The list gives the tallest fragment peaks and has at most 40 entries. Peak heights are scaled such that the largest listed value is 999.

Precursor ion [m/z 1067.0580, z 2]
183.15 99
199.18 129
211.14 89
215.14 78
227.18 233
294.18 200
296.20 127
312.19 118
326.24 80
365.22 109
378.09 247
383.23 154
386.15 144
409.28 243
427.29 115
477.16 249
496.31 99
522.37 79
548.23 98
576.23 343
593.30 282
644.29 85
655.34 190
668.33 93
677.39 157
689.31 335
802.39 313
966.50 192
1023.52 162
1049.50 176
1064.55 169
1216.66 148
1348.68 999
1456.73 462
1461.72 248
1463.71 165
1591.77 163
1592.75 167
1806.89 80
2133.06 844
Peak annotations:
ion	m/z
b_3	326.24
b_4	427.29
b_14	1348.68
b_15	1461.72
b_4-H2O	409.28
Putative peptide: LVITGTSGVAC[Carbamidomethyl]AM[Oxidation]ALQHFLK (prob. 60%) or other (prob. 40%)

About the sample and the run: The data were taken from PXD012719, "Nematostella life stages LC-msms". The sample is from Nematostella vectensis. Digestion enzyme: trypsin. MS/MS acquired on Q Exactive. Fragment m/z values are singly charged equivalents where a charge could be assigned, and as recorded otherwise.